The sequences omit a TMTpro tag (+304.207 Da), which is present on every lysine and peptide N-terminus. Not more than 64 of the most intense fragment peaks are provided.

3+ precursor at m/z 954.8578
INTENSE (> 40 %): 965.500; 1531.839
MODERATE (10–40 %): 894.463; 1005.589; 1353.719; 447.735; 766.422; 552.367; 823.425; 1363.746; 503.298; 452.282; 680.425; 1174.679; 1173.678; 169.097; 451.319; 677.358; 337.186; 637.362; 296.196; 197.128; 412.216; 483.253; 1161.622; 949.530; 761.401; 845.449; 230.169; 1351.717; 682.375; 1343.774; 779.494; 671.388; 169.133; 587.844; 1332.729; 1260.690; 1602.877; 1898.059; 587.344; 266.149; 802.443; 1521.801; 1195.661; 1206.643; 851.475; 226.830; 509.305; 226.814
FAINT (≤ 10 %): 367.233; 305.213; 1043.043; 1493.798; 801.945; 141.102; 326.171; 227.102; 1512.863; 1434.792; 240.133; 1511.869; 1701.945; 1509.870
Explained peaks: none
Possible identities: none found
Observed mass: 2861.552 Da

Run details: The protease here was trypsin. Measured on Orbitrap Fusion Lumos.